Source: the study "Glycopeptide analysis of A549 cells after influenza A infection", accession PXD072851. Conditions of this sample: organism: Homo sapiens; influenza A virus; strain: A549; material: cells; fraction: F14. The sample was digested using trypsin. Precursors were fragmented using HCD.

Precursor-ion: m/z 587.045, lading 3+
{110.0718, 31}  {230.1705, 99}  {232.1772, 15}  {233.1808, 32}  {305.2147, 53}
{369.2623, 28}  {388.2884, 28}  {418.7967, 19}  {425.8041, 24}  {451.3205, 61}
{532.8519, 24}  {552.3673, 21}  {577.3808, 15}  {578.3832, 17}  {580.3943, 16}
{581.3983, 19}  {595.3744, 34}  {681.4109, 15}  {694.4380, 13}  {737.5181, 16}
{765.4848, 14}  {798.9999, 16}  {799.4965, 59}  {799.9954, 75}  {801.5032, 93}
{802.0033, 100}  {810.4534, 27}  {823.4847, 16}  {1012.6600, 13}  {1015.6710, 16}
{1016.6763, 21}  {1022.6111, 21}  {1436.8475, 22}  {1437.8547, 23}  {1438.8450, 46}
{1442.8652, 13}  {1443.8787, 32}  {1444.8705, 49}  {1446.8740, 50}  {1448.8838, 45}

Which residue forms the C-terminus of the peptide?
K (lysine).

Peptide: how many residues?
Its length is 7 residues.

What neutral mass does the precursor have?
Computed: 1758.113 Da. Method: (m/z − 1.00728) × 3.

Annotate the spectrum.
451.3205 y1 +K[TMTpro], 552.3673 y2 +T, 681.4109 y3 +E, 810.4534 y4 +E, 1022.6111 y6 +LV, 737.5181 b1 +[TMTpro]-K[TMTpro], 369.2623 b1(2+), 425.8041 b2(2+) +L, 595.3744 b5-H2O(2+), 305.2147 cleaved tag

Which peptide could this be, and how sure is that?
[TMTpro]-K[TMTpro]LVEETK[TMTpro] [99%]

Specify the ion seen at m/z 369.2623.
The peak at m/z 369.2623 belongs to b1(2+), i.e. the first residue (K), charge 2+.

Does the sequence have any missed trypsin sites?
The count is 1, after K1.